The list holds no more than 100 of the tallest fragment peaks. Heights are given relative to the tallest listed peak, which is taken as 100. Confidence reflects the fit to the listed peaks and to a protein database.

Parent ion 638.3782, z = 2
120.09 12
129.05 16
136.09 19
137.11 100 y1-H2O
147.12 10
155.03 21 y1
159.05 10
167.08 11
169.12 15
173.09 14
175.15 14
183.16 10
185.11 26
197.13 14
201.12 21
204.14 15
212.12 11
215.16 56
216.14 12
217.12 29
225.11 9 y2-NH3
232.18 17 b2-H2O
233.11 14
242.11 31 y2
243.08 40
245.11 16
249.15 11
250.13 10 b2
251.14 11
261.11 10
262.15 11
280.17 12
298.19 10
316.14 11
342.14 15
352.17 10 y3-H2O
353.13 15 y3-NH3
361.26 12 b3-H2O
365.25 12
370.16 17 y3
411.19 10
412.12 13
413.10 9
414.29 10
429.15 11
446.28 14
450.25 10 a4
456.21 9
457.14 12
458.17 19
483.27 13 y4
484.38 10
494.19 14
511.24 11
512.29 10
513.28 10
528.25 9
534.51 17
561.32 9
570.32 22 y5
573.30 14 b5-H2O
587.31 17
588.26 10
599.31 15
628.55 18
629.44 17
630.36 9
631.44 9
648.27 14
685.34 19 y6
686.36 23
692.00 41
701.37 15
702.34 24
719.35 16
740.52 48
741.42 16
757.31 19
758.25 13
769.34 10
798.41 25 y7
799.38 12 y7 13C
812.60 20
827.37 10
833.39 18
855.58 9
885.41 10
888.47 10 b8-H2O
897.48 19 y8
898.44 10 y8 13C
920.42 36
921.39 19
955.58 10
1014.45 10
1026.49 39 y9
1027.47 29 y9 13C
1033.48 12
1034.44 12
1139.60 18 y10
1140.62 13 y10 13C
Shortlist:
- K(+8.01)IEVLDSLQSK(+8.01) 99%
Modifications: a heavy SILAC label on K1 and a heavy SILAC label on K11 | Calculated mass: 1274.7417 Da | Precursor mass error: +0.1 ppm | Share of listed intensity explained: 29% | Bonds covered: 10 of 10 | Source protein: Mitofusin-2 (MFN2, O95140) | Protein positions: 720-730 | Organism: Homo sapiens | Neutral mass: 1274.742 Da

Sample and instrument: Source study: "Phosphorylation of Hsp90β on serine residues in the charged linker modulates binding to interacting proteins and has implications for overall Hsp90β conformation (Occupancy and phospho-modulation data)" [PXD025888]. The sample was sourced from Homo sapiens. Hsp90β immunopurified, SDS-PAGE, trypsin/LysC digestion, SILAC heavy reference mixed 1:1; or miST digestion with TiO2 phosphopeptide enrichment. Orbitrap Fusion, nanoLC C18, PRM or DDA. Mass spectrometer: Orbitrap Fusion. MS2 resolution: low (0.5 m/z tolerance).